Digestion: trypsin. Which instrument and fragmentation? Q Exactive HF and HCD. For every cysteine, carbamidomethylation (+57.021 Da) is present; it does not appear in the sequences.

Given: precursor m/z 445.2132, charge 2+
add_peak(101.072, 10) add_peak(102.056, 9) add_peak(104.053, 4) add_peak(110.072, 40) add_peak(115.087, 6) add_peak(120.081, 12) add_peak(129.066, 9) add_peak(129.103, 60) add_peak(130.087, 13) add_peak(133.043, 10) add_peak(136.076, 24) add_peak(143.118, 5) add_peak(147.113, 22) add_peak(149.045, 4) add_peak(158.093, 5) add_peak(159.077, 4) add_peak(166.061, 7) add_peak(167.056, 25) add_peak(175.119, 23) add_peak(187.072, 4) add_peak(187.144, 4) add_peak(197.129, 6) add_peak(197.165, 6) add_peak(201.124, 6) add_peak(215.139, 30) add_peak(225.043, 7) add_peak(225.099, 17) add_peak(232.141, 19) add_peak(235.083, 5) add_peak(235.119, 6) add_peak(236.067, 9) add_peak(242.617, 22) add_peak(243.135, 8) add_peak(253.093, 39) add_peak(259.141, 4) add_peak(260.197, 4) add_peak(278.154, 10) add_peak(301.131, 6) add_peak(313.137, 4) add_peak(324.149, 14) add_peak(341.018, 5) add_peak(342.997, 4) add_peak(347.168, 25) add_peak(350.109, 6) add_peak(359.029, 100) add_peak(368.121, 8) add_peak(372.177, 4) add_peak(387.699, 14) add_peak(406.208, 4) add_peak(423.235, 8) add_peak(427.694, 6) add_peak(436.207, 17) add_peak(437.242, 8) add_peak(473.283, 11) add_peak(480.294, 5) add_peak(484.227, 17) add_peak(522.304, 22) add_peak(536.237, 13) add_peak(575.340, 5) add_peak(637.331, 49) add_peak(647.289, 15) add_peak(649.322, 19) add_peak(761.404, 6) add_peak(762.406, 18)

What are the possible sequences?
DHDVFTR (very high, 99%)

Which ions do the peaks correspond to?
y1 at 175.119; y3 at 423.235; y4 at 522.304; y5 at 637.331; y6²⁺ at 387.699; b2 at 253.093; b3 at 368.121; y1-NH3 at 158.093; y2-NH3 at 259.141; y3-NH3 at 406.208; b2-H2O at 235.083; b3-H2O at 350.109; a2 at 225.099; precursor-H2O²⁺ at 436.207; H immonium at 110.072; F immonium at 120.081

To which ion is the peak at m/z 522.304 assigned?
Ion: y4. m/z: 522.304. Corresponds to the last 4 residues (VFTR), charge 1+.

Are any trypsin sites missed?
The peptide contains none.